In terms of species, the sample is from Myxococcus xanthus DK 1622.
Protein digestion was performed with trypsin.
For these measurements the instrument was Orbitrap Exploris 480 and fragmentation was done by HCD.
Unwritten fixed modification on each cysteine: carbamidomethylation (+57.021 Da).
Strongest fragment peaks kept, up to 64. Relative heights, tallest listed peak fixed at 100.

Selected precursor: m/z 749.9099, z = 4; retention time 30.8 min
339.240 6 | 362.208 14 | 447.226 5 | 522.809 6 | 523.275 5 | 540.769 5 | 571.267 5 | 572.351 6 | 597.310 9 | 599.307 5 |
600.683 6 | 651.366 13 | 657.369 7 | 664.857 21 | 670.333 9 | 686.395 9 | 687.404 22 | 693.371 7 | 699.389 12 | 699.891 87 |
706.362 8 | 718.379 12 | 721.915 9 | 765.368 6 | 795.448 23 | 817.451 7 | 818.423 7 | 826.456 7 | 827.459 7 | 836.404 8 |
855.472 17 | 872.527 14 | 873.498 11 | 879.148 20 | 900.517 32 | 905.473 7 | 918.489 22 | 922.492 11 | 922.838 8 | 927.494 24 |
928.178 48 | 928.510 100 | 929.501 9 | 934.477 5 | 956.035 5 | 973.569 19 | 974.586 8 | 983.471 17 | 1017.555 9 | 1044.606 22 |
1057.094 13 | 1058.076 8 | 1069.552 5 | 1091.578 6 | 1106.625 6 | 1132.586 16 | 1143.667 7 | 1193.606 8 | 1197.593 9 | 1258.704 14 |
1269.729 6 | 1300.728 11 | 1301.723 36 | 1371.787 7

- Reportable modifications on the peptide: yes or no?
  No, there is none to report.

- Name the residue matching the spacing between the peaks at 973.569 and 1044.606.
  The gap is 71.037, which matches alanine (A), residue mass 71.037.

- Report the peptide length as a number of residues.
  Residue count: 29.

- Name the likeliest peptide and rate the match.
  - TLFASAGHVGQQPIFALDVATGKPTQLTK, firm, 99%

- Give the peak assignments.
  687.404 [y6]; 872.527 [y8]; 973.569 [y9]; 1044.606 [y10]; 522.809 [y10++]; 1143.667 [y11]; 572.351 [y11++]; 1258.704 [y12]; 1371.787 [y13]; 686.395 [y13++]; 721.915 [y14++]; 795.448 [y15++]; 900.517 [y17++]; 600.683 [y17+++]; 1057.094 [y20++]; 1106.625 [y21++]; 826.456 [y24+++]; 855.472 [y25+++]; 879.148 [y26+++]; 928.178 [y27+++]; 362.208 [b3]; 1069.552 [b11]; 1197.593 [b12]; 599.307 [b12++]; 927.494 [b18++]; 1091.578 [b22++]; 956.035 [y18-NH3++]; 918.489 [b18-H2O++]; 447.226 [int. FALD]; 928.510 [y27+++ iso1]